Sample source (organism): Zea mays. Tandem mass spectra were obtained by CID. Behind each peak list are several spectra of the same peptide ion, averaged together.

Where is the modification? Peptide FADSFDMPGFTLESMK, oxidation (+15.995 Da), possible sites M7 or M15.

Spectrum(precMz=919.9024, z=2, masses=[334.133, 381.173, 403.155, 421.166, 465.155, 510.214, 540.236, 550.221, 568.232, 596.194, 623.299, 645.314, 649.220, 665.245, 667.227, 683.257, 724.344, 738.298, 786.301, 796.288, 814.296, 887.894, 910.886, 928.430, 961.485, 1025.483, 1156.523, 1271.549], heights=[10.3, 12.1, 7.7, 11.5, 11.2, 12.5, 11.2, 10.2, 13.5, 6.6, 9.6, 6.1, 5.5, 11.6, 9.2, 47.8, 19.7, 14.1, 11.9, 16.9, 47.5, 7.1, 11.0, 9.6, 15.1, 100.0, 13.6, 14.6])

The site is M15, and the peptide is written FADSFDMPGFTLESM[Oxidation]K. Take y6 at 724.344, b7 at 814.296 and y9 at 1025.483: this evidence fits M15 and not M7.

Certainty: almost certain
Peak annotations: 334.13 b3; 381.17 y3; 403.16 b4-H2O; 421.17 b4; 465.16 DSFD internal; 510.21 y4; 540.24 a5; 550.22 b5-H2O; 568.23 b5; 623.30 y5; 645.31 PGFTLE internal; 665.25 b6-H2O; 683.26 b6; 724.34 y6; 786.30 a7; 796.29 b7-H2O; 814.30 b7; 887.89 precursor-CH4SO++; 910.89 precursor-H2O++; 928.43 y8; 961.49 y9-CH4SO; 1025.48 y9; 1156.52 y10; 1271.55 y11